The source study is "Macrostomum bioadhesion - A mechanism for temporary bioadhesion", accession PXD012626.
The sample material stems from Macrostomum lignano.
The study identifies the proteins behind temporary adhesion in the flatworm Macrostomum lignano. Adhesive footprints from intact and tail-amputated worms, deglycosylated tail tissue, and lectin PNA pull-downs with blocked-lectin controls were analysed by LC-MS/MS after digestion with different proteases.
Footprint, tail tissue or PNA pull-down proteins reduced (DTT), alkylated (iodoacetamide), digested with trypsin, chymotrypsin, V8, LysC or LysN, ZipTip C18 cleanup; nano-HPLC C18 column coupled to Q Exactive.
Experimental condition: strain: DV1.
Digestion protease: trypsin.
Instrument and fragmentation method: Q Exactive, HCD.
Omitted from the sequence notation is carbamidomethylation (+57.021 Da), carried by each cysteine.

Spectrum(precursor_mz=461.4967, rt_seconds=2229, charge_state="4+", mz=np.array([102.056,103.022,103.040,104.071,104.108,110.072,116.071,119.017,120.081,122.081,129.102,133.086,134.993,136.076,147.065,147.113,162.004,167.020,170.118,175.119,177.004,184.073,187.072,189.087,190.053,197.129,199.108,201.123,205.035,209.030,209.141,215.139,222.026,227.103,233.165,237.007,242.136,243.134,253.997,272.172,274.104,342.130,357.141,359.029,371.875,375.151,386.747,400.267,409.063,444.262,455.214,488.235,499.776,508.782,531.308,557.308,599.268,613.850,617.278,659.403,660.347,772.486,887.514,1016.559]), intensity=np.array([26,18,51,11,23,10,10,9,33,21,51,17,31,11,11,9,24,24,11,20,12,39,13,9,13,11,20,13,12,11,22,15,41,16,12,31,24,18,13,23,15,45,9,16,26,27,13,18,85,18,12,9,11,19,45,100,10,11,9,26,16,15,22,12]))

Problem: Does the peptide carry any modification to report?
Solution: Modifications to report: none.

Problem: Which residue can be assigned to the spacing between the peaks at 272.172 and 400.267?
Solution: The residue matching the gap of 128.095 is lysine (K), residue mass 128.095.

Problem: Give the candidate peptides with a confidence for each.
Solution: TSGEIELPEDLKMKPR
Confidence: very high

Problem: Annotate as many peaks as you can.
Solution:
102.056,E immonium
175.119,y1+
189.087,b2+
272.172,y2+
274.104,internal-SGE
342.130,internal-PED
357.141,b4-H2O+
371.875,y9+++
375.151,b4+
386.747,y6++
400.267,y3+
444.262,y7++
455.214,internal-LPED
488.235,b5+
499.776,y8-H2O++
508.782,y8++
531.308,y4+
557.308,y9++
599.268,b6-H2O+
613.850,y10++
617.278,b6+
659.403,y5+
772.486,y6+
887.514,y7+
1016.559,y8+

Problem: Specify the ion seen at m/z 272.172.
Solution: The ion y2+ gives the peak at m/z 272.172; it corresponds to the last 2 residues (PR), charge 1+.

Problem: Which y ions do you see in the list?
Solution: y1, y2, y3, y4, y5, y6, y7, y8, y9 and y10.